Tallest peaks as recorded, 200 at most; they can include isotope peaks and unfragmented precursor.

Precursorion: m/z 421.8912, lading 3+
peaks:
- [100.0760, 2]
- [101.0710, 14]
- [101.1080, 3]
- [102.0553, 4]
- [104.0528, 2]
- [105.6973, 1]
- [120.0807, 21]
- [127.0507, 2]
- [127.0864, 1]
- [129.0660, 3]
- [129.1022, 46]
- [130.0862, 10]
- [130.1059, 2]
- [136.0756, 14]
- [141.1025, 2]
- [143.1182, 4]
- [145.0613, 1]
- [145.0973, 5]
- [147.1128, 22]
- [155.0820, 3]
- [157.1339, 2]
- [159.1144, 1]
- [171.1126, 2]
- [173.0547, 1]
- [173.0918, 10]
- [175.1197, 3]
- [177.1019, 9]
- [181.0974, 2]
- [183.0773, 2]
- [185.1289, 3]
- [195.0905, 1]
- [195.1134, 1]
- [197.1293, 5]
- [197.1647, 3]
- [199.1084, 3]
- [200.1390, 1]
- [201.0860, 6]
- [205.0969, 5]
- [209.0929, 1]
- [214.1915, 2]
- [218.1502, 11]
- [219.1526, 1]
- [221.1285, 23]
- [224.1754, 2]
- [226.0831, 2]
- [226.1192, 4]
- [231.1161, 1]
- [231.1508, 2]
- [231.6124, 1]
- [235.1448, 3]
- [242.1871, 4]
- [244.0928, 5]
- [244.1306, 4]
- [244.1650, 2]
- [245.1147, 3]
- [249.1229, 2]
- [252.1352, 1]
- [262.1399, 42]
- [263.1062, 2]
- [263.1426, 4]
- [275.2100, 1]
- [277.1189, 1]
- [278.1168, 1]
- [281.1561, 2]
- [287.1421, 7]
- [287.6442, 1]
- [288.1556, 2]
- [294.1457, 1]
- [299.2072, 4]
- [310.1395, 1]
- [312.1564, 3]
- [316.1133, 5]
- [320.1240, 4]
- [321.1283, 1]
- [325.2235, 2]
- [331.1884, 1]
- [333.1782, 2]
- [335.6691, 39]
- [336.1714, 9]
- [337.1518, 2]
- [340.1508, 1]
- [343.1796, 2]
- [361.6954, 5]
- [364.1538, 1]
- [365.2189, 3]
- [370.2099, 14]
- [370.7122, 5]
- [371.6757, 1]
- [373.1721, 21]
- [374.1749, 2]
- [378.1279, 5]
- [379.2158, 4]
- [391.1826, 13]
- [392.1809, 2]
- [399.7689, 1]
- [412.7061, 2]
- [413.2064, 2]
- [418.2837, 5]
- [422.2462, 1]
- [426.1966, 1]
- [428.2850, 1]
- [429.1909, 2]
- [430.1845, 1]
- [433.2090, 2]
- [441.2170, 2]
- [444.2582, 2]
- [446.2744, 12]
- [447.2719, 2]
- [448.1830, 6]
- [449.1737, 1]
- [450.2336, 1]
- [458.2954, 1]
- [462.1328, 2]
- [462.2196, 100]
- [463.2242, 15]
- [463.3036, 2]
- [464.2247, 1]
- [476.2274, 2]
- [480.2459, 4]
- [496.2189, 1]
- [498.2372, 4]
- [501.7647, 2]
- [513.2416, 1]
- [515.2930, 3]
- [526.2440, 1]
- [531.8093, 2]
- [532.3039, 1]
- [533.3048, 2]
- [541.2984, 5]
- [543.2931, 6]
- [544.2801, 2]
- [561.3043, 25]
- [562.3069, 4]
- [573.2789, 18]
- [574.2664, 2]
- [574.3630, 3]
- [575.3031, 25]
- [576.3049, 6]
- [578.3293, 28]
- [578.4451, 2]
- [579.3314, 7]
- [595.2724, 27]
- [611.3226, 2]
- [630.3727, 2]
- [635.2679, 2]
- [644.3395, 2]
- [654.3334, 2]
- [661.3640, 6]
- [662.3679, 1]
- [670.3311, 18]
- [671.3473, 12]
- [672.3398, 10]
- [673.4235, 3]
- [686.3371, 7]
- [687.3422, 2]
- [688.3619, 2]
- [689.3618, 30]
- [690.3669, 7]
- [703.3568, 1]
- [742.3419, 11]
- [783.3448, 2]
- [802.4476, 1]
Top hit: KIGFDQIAEDK (confidence 99%)
Modifications: none
Elemental formula: C56H90N14O19
Share of listed intensity explained: 59%
Bonds covered: 9 of 10
Protein's organism: Cellulophaga lytica
Precursor neutral mass: 1262.652 Da
What each peak is: 147.11 is y1; 262.14 is y2; 391.18 is y3; 462.22 is y4; 231.61 is y4++; 575.30 is y5; 288.16 is y5++; 703.36 is y6; 242.19 is b2; 299.21 is b3; 446.27 is b4; 561.30 is b5; 281.16 is b5++; 689.36 is b6; 802.45 is b7; 501.76 is b9++; 129.10 is y1-H2O; 130.09 is y1-NH3; 244.13 is y2-H2O; 245.11 is y2-NH3; 373.17 is y3-H2O; 686.34 is y6-NH3; 343.18 is y6-H2O++; 224.18 is b2-H2O; 141.10 is b3-H2O++; 543.29 is b5-H2O; 544.28 is b5-NH3; 671.35 is b6-H2O; 672.34 is b6-NH3; 101.11 is a1; 214.19 is a2; 418.28 is a4; 533.30 is a5; 661.36 is a6; 143.12 is int. IG-CO; 157.13 is int. IA-CO; 171.11 is int. IG; 173.09 is int. AE-CO; 177.10 is int. GF-CO; 183.08 is int. AE-H2O; 185.13 is int. IA; 201.09 is int. AE; 205.10 is int. GF; 244.09 is int. DQ; 316.11 is int. AED; 320.12 is int. GFD; 433.21 is int. IGFD; 448.18 is int. GFDQ; 101.07 is Imm-Q; 102.06 is Imm-E; 120.08 is Imm-F; 130.11 is y1-H2O 13C; 263.14 is y2 13C; 321.13 is int. GFD 13C; 374.17 is y3-H2O 13C; 463.22 is y4 13C; 464.22 is y4 13C2; 562.31 is b5 13C; 576.30 is y5 13C; 662.37 is a6 13C; 687.34 is y6-NH3 13C; 690.37 is b6 13C
Likely also present: TFDDFAK [z=2] - 218.15 is y2; 249.12 is b2; 365.22 is y3; 480.25 is y4; 595.27 is y5; 742.34 is y6

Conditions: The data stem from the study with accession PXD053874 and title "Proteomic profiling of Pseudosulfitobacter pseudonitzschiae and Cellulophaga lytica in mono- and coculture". Organisms in this study: Cellulophaga lytica and Pseudosulfitobacter pseudonitzschiae. Digest: trypsin. Instrument = Orbitrap Exploris 480; fragmentation = HCD.